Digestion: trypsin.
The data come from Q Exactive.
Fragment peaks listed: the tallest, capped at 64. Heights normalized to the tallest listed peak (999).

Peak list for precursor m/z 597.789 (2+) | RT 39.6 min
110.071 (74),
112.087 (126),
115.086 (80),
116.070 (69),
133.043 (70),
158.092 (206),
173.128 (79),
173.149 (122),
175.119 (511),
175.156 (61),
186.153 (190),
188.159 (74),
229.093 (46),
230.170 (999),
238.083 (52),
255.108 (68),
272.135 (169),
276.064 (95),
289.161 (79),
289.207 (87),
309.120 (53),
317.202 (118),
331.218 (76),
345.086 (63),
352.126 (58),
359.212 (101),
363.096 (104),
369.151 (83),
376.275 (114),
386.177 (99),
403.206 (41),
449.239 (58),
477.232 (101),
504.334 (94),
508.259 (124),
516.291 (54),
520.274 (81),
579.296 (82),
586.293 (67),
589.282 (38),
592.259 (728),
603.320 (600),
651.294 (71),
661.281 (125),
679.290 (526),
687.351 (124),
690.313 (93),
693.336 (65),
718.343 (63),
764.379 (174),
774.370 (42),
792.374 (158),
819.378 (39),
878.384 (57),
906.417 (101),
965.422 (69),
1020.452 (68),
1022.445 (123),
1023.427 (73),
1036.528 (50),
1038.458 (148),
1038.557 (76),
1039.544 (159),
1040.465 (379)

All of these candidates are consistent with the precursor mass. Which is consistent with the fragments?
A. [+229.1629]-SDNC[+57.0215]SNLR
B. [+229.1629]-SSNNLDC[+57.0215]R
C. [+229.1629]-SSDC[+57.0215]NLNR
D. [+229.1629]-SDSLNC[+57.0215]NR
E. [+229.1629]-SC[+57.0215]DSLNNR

E, that is, [+229.1629]-SC[+57.0215]DSLNNR. b and y ions matched in the spectrum: 4 for A, 4 for B, 8 for C, 6 for D and 14 for E.

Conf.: confident, 99%
Fragment ions: 175.119 [y1] | 289.161 [y2] | 403.206 [y3] | 516.291 [y4] | 603.320 [y5] | 718.343 [y6] | 878.384 [y7] | 317.202 [b1] | 477.232 [b2] | 592.259 [b3] | 679.290 [b4] | 792.374 [b5] | 906.417 [b6] | 1020.452 [b7] | 158.092 [y1-NH3] | 272.135 [y2-NH3] | 386.177 [y3-NH3] | 586.293 [y5-NH3] | 661.281 [b4-H2O] | 774.370 [b5-H2O] | 289.207 [a1] | 449.239 [a2] | 651.294 [a4] | 764.379 [a5] | 589.282 [p-NH3 2+] | 229.093 [NN internal] | 276.064 [C[+57.0215]D internal] | 345.086 [C[+57.0215]DS-H2O internal] | 363.096 [C[+57.0215]DS internal] | 112.087 [imm R-NH3] | 133.043 [imm C(cam)] | 230.170 [tag ion]